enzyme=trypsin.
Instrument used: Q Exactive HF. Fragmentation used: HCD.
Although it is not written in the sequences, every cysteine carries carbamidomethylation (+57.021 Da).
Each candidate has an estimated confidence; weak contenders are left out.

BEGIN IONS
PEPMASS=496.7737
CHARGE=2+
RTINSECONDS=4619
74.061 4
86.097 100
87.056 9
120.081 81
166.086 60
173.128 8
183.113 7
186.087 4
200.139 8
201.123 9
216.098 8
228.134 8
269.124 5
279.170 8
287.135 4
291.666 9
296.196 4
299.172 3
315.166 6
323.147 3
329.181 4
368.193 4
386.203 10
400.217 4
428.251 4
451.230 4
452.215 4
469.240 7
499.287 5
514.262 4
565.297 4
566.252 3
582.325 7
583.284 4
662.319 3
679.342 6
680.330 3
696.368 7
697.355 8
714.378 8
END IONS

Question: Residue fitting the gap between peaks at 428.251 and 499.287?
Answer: The interval measures 71.036 and matches alanine (A), residue mass 71.037.

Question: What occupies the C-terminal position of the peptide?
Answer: F, that is, phenylalanine.

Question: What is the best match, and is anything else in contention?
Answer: ISLNATNLF
P(correct): 99%
Competing matches: none

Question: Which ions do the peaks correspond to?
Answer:
74.061 imm T
86.097 imm L/I
87.056 imm N
120.081 imm F
166.086 y1
173.128 a2
183.113 b2-H2O
186.087 internal-NA
200.139 internal-LN-CO
201.123 b2
216.098 internal-TN
228.134 internal-LN
269.124 internal-NAT-H2O
279.170 y2
287.135 internal-NAT
296.196 b3-H2O
299.172 internal-LNA
315.166 internal-SLN
329.181 internal-TNL
386.203 internal-SLNA
400.217 internal-LNAT
428.251 b4
499.287 b5
565.297 y5
582.325 b6-H2O
662.319 y6-NH3
679.342 y6
696.368 b7-H2O
697.355 b7-NH3
714.378 b7

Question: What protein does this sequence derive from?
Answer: TonB-dependent receptor, plug (PBR_0363, D8DY14), residues 1033 to 1041.

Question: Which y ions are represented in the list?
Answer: y1, y2, y5 and y6.

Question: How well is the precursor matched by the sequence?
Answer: Using the theoretical m/z of 496.7742, one obtains an error of -1.0 ppm.